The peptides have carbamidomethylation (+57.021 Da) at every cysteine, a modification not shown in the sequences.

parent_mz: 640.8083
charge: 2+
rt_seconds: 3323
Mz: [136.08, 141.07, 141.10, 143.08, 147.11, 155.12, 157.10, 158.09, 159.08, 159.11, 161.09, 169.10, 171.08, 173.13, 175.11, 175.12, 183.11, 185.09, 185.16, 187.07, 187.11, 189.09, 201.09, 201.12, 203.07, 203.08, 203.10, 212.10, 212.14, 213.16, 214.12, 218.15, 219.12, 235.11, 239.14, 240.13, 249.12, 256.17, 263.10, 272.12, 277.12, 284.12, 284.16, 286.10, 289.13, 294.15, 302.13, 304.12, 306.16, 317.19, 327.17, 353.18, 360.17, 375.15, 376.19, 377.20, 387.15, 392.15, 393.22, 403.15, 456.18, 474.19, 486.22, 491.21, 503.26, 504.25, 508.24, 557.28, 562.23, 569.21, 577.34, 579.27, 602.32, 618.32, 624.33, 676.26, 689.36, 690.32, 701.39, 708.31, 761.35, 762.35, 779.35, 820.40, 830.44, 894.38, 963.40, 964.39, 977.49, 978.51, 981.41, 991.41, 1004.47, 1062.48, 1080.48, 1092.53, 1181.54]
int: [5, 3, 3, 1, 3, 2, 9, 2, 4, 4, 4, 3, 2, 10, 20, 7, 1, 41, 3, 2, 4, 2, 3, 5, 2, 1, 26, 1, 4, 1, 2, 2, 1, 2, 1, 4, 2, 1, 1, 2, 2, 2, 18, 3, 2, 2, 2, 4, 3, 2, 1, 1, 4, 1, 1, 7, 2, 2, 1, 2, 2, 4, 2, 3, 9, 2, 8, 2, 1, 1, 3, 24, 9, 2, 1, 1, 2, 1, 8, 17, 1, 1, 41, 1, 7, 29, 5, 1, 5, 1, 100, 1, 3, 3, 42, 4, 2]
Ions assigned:
* 158.09 = y1-NH3
* 161.09 = a2
* 171.08 = b2-H2O
* 175.12 = y1
* 189.09 = b2
* 286.10 = b3-H2O
* 304.12 = b3
* 317.19 = y3
* 486.22 = y5-NH3
* 503.26 = y5
* 602.32 = y6
* 701.39 = y7
* 830.44 = y8
* 977.49 = y9
* 1092.53 = y10
Peptide call: TSDFEVVGEAAR
ID confidence: fairly high, 90%
Also possible: none in contention
PTMs: none
Molecular formula: C54H85N15O21
Precursor error: -1.9 ppm
Bonds covered: 8 of 11
Source protein: Two component transcriptional regulator, LuxR family (Rmet_4516, Q1LEP5)
Residues: 24-35
Organism: Cupriavidus metallidurans
Measured neutral mass: 1279.602 Da
Likely co-fragmented peptide: TTVSDAEAMAMR (2+, m/z 641.79): b2 203.10, y2 306.16, y3 377.20, y4 508.24, y5 579.27, y6 708.31, y7 779.35, y8 894.38, y9 981.41, y10 1080.48

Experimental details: Biological source: Cupriavidus metallidurans CH34. Sample conditions: medium: Tris-buffered mineral salt medium with sodium gluconate. Digestion of the proteins employed trypsin. Fragmentation: HCD; instrument: Orbitrap Exploris 480.